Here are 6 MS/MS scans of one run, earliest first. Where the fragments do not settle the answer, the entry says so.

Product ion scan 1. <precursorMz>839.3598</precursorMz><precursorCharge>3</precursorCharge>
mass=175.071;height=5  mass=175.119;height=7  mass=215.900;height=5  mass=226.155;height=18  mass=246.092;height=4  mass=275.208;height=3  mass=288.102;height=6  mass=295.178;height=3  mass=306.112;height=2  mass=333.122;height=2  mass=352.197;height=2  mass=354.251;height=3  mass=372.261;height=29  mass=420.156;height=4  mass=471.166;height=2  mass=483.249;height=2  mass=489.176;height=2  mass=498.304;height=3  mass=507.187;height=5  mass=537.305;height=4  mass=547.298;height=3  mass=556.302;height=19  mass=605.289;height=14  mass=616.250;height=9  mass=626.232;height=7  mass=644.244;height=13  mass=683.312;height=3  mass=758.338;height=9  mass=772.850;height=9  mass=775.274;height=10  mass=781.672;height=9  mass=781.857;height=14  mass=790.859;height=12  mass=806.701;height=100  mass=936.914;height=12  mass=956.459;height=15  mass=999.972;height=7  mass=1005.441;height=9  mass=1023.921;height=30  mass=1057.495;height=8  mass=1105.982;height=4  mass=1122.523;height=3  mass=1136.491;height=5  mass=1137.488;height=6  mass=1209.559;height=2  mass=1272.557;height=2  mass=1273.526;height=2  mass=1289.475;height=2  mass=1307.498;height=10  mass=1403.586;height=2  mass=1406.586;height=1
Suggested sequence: SSMNSHMTQSTDNRQQSGS[Phospho]PKK, probability 0.95
Calculated mass: 2515.0581 Da
Protein's organism: Mus musculus
Fragment assignments: b2 at 175.071, int PK at 226.155, int MN at 246.092, y2 at 275.208, b3-H2O at 288.102, b3 at 306.112, int SMN at 333.122, y3-H2O at 354.251, y3 at 372.261, b4 at 420.156, b5-H2O at 489.176, y5-H3PO4 at 498.304, b5 at 507.187, y10-H3PO4 2+ at 556.302, y10 2+ at 605.289, a6 at 616.250, b6-H2O at 626.232, b6 at 644.244, y6 at 683.312, precursor-H3PO4 3+ at 806.701, y16 2+ at 936.914, y17-H3PO4 2+ at 956.459, y18-H3PO4 2+ at 999.972, y17 2+ at 1005.441, b19-H3PO4 2+ at 1023.921, y19 2+ at 1105.982, y20-H3PO4 2+ at 1122.523, b21-H3PO4 2+ at 1136.491, y10 at 1209.559, b12-H2O at 1289.475, b12 at 1307.498

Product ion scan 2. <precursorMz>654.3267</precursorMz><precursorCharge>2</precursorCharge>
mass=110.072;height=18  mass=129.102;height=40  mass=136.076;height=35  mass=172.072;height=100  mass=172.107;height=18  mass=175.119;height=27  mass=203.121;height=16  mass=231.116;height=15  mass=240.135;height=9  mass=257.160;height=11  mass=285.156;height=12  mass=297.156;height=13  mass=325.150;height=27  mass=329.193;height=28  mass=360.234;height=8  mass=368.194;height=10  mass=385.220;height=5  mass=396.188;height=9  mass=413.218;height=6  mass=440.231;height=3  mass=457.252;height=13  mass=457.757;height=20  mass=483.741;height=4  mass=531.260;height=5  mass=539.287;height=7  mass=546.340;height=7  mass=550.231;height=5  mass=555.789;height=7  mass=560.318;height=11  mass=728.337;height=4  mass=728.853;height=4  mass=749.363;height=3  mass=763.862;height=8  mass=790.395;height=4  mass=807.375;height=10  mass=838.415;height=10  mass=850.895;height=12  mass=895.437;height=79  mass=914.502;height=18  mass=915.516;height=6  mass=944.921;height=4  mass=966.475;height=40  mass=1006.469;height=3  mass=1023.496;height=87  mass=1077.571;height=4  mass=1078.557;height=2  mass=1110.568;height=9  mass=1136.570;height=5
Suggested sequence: GNLGAGN[Ammonia-loss]GNLQGPR, probability 0.50; else GNLGAGNGN[Ammonia-loss]LQGPR, probability 0.25
These differ only in where the modification sits.
Fragment assignments for the first candidate: b2 at 172.072, y1 at 175.119, a3 at 257.160, b3 at 285.156, b4-NH3 at 325.150, y3 at 329.193, a5 at 385.220, b5-NH3 at 396.188, b5 at 413.218, y4 at 457.252, y10 2+ at 483.741, b7-NH3 at 550.231, y8 at 838.415, y9 at 895.437, y10 at 966.475, y11-NH3 at 1006.469, y11 at 1023.496, y12 at 1136.570

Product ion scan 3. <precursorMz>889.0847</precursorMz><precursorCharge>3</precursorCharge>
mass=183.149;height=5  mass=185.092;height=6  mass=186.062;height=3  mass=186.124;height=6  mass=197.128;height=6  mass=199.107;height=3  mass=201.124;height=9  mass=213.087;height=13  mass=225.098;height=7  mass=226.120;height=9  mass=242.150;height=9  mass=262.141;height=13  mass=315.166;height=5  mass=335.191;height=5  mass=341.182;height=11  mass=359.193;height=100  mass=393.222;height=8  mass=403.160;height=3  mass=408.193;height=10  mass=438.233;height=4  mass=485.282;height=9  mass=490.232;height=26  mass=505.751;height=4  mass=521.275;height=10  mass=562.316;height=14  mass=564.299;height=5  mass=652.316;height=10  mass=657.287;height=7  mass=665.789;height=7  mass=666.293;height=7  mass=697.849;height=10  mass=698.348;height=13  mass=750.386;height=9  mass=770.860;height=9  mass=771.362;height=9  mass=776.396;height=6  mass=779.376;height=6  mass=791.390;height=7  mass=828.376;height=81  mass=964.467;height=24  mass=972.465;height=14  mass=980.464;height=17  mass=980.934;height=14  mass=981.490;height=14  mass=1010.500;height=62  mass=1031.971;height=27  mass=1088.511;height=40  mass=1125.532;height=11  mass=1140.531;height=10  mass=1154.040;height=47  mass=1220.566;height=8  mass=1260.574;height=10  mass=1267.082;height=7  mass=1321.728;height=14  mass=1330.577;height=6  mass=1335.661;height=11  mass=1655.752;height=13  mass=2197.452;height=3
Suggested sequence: KCNM[Oxidation]D[Dehydrated]QAGRPKCPLDPYFIMPDK, probability 0.35
Fragment assignments: int DP-CO at 185.092, int DP at 213.087, y2 at 262.141, y3-H2O at 341.182, y3 at 359.193, int PYF at 408.193, y4 at 490.232, y8 2+ at 505.751, int PYFI at 521.275, int PYFIM at 652.316, b12-NH3 2+ at 657.287, b12 2+ at 665.789, b12 2+ 13C at 666.293, y6 at 750.386, b14 2+ at 770.860, b14 2+ 13C at 771.362, b15 2+ at 828.376, y8 at 1010.500, b18 2+ at 1031.971, b19 2+ at 1088.511, y9 at 1125.532, b20 2+ at 1154.040, y22-NH3 2+ at 1260.574, b12 at 1330.577, y11 at 1335.661, b15 at 1655.752

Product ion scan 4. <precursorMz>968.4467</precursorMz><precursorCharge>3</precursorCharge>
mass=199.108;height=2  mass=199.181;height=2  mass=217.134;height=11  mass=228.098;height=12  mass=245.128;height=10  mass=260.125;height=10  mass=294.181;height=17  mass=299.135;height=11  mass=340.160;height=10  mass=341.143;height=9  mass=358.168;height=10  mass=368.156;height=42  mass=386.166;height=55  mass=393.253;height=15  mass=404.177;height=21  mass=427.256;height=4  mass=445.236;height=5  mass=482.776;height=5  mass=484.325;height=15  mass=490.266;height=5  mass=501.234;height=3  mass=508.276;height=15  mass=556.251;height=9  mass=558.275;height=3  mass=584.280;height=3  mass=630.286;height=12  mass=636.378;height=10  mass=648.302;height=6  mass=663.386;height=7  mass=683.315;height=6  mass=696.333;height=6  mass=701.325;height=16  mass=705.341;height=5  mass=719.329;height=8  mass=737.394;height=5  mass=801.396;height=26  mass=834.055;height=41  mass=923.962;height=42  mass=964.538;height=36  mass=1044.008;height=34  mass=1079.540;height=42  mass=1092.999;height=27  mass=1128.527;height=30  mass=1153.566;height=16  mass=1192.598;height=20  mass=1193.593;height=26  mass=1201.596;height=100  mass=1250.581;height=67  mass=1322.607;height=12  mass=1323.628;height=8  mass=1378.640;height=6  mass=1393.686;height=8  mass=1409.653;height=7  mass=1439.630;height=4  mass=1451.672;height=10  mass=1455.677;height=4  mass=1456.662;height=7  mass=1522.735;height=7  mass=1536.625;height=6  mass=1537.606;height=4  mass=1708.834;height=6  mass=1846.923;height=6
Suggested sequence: TGTGSPFAGNS[Phospho]PAREGEQDAGSLKDVFK, probability 0.85
Calculated mass: 2902.3134 Da
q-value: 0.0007
Protein's organism: Mus musculus
Fragment assignments: int PF-CO at 217.134, int PF at 245.128, b3 at 260.125, y2 at 294.181, b4-H2O at 299.135, b5-H2O at 386.166, y3 at 393.253, b5 at 404.177, y9 2+ at 482.776, y4-H2O at 490.266, b6 at 501.234, y4 at 508.276, b7-H2O at 630.286, y5 at 636.378, b7 at 648.302, b8-H2O at 701.325, b8 at 719.329, y17 2+ at 923.962, y9 at 964.538, y20-H3PO4 2+ at 1044.008, y21-H3PO4 2+ at 1079.540, y20 2+ at 1092.999, y21 2+ at 1128.527, y23-H3PO4 2+ at 1201.596, y23 2+ at 1250.581, y25 2+ at 1322.607, y13 at 1393.686, y14 at 1522.735, y17 at 1846.923

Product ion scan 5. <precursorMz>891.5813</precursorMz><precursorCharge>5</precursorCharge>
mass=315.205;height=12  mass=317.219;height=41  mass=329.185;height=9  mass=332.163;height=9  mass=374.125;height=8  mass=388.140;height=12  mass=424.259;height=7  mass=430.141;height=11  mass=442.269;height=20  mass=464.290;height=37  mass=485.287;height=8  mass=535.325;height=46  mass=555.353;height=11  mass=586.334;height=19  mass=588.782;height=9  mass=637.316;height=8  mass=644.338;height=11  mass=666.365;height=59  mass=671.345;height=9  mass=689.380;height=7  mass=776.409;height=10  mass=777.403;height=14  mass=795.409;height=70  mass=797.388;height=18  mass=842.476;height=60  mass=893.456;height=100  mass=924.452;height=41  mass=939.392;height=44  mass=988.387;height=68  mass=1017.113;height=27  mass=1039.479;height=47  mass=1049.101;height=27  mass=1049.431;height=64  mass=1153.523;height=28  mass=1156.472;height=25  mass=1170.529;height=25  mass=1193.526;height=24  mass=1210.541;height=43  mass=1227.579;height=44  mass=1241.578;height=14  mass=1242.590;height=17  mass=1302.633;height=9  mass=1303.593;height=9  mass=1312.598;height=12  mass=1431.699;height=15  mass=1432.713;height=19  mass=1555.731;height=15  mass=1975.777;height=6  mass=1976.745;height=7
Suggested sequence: VYS[Phospho]PAHTEEEEEEHLDPKLEEEEEEGVGNDEEMAFLGK, probability 0.85
Calculated mass: 4452.8629 Da
Protein's organism: Mus musculus
Fragment assignments: y3 at 317.219, b3-H3PO4 at 332.163, b3 at 430.141, y4 at 464.290, y5 at 535.325, b6-H3PO4 at 637.316, y6 at 666.365, y7-H2O at 777.403, y7 at 795.409, y8 at 924.452, b16-H3PO4 2+ at 939.392, b16 2+ at 988.387, y9 at 1039.479, b26 3+ at 1049.101, b26 3+ 13C at 1049.431, y10 at 1153.523, y11-NH3 at 1193.526, y11 at 1210.541, b16 at 1975.777

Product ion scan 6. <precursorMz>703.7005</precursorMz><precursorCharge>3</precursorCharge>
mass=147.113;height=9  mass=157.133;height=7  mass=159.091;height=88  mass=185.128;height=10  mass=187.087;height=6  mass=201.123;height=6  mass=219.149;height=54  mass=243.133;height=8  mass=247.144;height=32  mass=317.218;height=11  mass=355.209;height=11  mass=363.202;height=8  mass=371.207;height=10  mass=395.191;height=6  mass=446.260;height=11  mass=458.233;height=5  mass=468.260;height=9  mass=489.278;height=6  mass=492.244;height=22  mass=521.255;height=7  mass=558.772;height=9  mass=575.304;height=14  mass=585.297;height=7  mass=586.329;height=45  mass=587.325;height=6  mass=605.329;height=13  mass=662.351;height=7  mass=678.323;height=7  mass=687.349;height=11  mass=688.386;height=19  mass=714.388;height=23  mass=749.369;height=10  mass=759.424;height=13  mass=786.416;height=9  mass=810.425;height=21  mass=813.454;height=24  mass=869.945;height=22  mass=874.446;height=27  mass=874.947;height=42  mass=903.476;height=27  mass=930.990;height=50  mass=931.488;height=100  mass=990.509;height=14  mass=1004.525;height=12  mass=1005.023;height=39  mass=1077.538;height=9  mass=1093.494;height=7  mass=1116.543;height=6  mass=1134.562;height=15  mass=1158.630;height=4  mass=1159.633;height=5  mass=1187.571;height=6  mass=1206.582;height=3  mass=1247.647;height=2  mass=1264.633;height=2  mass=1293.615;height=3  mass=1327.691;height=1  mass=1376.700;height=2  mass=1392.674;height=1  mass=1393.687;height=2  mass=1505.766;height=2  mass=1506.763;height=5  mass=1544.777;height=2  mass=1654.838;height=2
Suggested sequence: IAWPPPAELGSSGSALEEGIK, probability 0.75
Fragment assignments: y1 at 147.113, a2 at 157.133, immonium W at 159.091, b2 at 185.128, y3 at 317.218, int PPPA at 363.202, b3 at 371.207, int PPAE at 395.191, y4 at 446.260, b4 at 468.260, int PPPAE at 492.244, y5 at 575.304, int PPPAEL at 605.329, y6 at 688.386, y7 at 759.424, y18 2+ at 869.945, y9 at 903.476, y10 at 990.509, y11 at 1077.538, y12-H2O at 1116.543, y12 at 1134.562, y13 at 1247.647, y14 at 1376.700, y16 at 1544.777

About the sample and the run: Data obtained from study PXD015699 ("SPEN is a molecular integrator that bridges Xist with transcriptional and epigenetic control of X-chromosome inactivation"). Sample species: Mus musculus. Conditions of this sample: material: nuclear extract; extract: GFP-trap immunoprecipitate. Enzymatic digestion was performed using trypsin. Spectra from Q Exactive HF-X, fragmentation method HCD.